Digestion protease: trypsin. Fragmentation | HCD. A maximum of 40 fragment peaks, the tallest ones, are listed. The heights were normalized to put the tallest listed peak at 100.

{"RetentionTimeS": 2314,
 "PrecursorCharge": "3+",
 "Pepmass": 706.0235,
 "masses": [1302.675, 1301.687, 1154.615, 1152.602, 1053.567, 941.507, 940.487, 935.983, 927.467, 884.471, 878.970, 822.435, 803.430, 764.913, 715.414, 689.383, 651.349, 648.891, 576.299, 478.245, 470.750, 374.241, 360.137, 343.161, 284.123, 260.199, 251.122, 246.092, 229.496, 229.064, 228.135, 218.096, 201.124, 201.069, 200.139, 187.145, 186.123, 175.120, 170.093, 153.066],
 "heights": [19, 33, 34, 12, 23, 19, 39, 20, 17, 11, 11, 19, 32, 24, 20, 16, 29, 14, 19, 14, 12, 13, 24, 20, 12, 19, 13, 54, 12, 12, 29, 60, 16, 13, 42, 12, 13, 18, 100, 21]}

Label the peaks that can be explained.
200.14 internal NL-CO
201.12 internal LS
218.10 a_2
228.14 internal NL
229.06 b_2-NH3
246.09 b_2
260.20 y_2
343.16 internal NLD
360.14 b_3
374.24 y_3
470.75 y_8++
576.30 y_5
651.35 y_11++
689.38 y_6
764.91 y_13++
803.43 y_7
822.44 y_14++
878.97 y_15++
927.47 y_16-NH3++
935.98 y_16++
940.49 y_8
1053.57 y_9
1154.62 y_10
1301.69 y_11

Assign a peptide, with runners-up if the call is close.
NMNLDNLFTLHNLSDNIK
Match probability: 0.99
Close rivals: n/a

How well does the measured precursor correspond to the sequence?
Theory gives m/z 706.0212; the error is then +3.2 ppm.

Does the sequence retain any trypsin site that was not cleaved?
Missed sites: 0.